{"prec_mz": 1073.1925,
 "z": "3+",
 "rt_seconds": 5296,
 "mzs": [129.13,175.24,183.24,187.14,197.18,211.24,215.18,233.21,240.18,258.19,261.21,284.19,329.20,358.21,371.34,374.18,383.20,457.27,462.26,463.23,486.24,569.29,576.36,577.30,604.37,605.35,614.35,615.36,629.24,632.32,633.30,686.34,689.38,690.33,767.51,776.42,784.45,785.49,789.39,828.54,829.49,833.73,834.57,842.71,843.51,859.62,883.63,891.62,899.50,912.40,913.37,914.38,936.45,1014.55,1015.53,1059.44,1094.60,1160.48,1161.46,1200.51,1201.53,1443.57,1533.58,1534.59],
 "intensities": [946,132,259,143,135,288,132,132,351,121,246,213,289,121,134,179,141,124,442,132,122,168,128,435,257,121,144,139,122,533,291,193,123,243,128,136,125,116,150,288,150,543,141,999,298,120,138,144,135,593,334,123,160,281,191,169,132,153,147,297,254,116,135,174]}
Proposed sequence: not identified
Neutral mass: 3216.556 Da

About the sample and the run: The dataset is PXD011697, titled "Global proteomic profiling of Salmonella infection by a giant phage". The sample was taken from Salmonella phage SPN3US. Conditions of this sample: material: cells; medium: M9CA medium with glucose. Peptides were produced with trypsin as the protease. For these measurements the instrument was Orbitrap Fusion Lumos. Fragments were measured at unit resolution, so match them within 0.5 m/z.